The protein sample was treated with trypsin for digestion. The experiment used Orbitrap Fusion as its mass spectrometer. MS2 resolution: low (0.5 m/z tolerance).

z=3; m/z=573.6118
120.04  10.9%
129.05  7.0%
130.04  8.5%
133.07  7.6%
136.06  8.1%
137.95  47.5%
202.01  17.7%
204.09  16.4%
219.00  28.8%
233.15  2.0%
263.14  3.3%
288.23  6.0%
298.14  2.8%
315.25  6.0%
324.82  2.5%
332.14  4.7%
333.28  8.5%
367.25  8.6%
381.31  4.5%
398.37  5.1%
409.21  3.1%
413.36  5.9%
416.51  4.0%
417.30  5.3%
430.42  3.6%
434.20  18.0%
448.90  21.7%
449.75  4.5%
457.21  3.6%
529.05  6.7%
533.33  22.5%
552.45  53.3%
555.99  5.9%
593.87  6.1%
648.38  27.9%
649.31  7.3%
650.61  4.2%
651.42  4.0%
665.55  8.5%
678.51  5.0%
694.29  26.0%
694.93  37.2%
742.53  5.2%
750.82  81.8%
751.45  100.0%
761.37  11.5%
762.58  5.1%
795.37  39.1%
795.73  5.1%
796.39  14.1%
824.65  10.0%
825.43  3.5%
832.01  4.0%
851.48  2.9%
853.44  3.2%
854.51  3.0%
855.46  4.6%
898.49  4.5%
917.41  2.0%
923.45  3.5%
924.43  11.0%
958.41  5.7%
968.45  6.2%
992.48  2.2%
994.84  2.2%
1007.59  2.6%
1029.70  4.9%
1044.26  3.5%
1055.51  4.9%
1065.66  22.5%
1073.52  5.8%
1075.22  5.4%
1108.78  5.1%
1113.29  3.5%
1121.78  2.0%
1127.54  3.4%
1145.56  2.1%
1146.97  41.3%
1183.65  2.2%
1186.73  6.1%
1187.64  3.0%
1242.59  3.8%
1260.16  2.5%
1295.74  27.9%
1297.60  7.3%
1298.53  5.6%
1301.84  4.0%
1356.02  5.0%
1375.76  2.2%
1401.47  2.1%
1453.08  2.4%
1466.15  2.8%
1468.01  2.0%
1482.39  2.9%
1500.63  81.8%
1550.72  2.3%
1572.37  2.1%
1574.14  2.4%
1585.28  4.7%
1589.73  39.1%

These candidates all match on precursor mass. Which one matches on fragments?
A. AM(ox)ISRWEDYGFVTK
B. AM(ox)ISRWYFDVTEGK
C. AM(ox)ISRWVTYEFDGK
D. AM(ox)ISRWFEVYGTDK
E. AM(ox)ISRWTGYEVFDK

AM(ox)ISRWYFDVTEGK, listed as B. Matched b and y ion counts: 12 for A, 23 for B, 16 for C, 13 for D and 13 for E.

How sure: 99%
Peak assignments: imm F at 120.04; y1-H2O at 129.05; y1-NH3 at 130.04; imm Y at 136.06; b2-NH3 at 202.01; y2 at 204.09; b2 at 219.00; b5++ at 288.23; b3 at 332.14; y3 at 333.28; y7++ at 398.37; y4 at 434.20; y5 at 533.33; b9++ at 593.87; y6 at 648.38; y6 iso1 at 649.31; y11++ or b11++ at 694.29; y12++ at 750.82; b6 at 761.37; y7 at 795.37; y13++ at 824.65; b7 at 924.43; y8 at 958.41; y12 at 1500.63